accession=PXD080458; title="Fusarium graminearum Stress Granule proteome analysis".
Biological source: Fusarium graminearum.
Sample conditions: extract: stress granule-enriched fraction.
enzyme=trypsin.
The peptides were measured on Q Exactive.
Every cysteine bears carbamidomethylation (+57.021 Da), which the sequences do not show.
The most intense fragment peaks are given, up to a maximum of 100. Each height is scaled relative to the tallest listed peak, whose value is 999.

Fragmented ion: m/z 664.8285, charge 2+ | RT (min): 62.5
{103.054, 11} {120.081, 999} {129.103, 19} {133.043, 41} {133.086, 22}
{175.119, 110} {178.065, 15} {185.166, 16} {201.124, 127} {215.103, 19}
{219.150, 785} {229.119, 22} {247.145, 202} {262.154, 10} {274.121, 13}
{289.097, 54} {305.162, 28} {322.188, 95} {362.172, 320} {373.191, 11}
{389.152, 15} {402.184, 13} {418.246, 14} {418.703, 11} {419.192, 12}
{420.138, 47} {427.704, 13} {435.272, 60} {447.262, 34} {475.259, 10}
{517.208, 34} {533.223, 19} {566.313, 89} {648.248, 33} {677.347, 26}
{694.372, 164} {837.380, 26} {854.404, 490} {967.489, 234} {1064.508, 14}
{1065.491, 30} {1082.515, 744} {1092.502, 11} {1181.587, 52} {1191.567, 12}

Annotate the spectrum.
120.081 [immonium F], 133.043 [immonium C(cam)], 175.119 [y1], 201.124 [internal DI-CO], 215.103 [internal VD], 219.150 [a2], 229.119 [internal DI], 247.145 [b2], 274.121 [internal IC], 289.097 [internal CQ], 305.162 [y2-NH3], 322.188 [y2], 362.172 [b3], 373.191 [internal QMI], 389.152 [internal DIC], 402.184 [internal ICQ], 418.246 [y3-NH3], 419.192 [y6-NH3(2+)], 420.138 [internal CQM], 427.704 [y6(2+)], 435.272 [y3], 447.262 [a4], 475.259 [b4], 517.208 [internal DICQ], 533.223 [internal ICQM], 566.313 [y4], 677.347 [y5-NH3], 694.372 [y5], 837.380 [y6-NH3], 854.404 [y6], 967.489 [y7], 1064.508 [y8-H2O], 1065.491 [y8-NH3], 1082.515 [y8], 1181.587 [y9]

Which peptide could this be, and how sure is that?
#1 FVDICQMIFR (prob. 0.99)

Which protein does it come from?
Maintenance of ploidy protein mob2 (FUG_LOCUS145535, A0A2H3FEI9, Gibberella zeae), residues 246 to 255.

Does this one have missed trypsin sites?
Missed sites: 0.